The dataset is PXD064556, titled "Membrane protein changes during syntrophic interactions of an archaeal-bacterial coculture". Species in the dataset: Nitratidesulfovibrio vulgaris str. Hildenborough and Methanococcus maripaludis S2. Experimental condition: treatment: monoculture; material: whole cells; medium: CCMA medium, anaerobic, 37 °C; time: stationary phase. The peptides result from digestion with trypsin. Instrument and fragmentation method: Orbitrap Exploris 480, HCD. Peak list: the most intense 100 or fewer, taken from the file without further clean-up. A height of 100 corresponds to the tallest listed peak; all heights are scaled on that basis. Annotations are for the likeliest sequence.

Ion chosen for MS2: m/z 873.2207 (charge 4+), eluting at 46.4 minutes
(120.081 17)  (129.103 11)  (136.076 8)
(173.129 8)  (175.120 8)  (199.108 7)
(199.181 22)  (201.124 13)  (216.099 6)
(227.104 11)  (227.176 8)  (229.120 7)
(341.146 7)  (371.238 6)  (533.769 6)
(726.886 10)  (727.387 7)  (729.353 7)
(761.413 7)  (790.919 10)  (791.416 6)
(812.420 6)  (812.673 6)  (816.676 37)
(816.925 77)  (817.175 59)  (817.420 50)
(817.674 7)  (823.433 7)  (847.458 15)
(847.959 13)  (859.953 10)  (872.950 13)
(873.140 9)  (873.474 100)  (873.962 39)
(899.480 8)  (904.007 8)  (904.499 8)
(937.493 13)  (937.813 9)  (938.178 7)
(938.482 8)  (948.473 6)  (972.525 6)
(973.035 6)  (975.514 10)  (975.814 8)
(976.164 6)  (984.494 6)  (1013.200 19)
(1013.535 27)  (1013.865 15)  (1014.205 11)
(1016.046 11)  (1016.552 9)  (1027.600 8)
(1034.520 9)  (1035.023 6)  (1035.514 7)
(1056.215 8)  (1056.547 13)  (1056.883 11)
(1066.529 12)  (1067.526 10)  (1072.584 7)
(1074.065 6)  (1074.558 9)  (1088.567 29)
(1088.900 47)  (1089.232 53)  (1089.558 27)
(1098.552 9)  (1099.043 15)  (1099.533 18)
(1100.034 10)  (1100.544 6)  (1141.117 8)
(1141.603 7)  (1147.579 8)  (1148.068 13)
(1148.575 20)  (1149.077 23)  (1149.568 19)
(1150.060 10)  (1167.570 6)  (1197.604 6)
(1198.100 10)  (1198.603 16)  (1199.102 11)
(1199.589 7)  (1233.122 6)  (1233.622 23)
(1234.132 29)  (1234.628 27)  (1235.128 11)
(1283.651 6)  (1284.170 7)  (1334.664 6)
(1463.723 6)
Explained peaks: y27⁴⁺ isotope = 816.925; y27⁴⁺ 2nd isotope = 817.175; y27³⁺ 2nd isotope = 1089.232; y27⁴⁺ 3rd isotope = 817.420; y27³⁺ isotope = 1088.900; y27⁴⁺ = 816.676; b21-NH3²⁺ isotope = 1234.132; y27³⁺ = 1088.567; y25³⁺ isotope = 1013.535; y27³⁺ 3rd isotope = 1089.558; b21-NH3²⁺ 2nd isotope = 1234.628; b21-NH3²⁺ = 1233.622; a2 = 199.181; y25³⁺ = 1013.200; b20-NH3²⁺ isotope = 1198.603; y25³⁺ 2nd isotope = 1013.865; y14²⁺ = 847.458; y14²⁺ isotope = 847.959; y26³⁺ isotope = 1056.547; y23³⁺ = 937.493; y26³⁺ 2nd isotope = 1056.883; y25³⁺ 3rd isotope = 1014.205; b21-NH3²⁺ 3rd isotope = 1235.128; b20-NH3²⁺ 2nd isotope = 1199.102; y17²⁺ = 1016.046; y13²⁺ = 790.919; y12²⁺ = 726.886; b20-NH3²⁺ = 1198.100; y17²⁺ isotope = 1016.552; y19²⁺ = 1141.117; b2 = 227.176; y26³⁺ = 1056.215; y1 = 175.120; y15²⁺ = 904.007; imm. Y = 136.076; y18²⁺ = 1072.584; internal-PEN = 341.146; y12²⁺ isotope = 727.387; y16²⁺ isotope = 973.035; b21-H2O²⁺ = 1233.122; y13²⁺ isotope = 791.416; b20-H2O²⁺ = 1197.604; y16²⁺ = 972.525
Sequence: LIPENLDDLWHLSHIIQPYNAIYAVTERR
Probability: 99%
Alternatives: none
PTMs: none
Molecular formula: C160H245N43O45
Precursor error: +9.5 ppm
Cleavages seen: 13 of 28
Species: Methanococcus maripaludis